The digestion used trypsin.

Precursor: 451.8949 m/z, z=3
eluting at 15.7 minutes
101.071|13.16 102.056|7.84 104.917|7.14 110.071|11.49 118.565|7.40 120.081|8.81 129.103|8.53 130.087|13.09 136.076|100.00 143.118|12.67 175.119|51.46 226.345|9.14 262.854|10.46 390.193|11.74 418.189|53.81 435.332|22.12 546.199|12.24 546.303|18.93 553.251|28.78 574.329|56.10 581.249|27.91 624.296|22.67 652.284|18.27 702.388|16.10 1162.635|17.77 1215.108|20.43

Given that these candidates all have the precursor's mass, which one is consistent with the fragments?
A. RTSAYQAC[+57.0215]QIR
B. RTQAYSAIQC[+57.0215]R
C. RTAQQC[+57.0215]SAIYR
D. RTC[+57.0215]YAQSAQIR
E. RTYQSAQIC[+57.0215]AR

The answer is D.

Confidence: 99%
Peak identities: 175.119 y1 +R; 574.329 y5; 702.388 y6 +Q; 418.189 b3 +RTC[+57.0215]; 581.249 b4 +Y; 652.284 b5 +A; 390.193 a3; 553.251 a4; 101.071 immonium Q; 136.076 immonium Y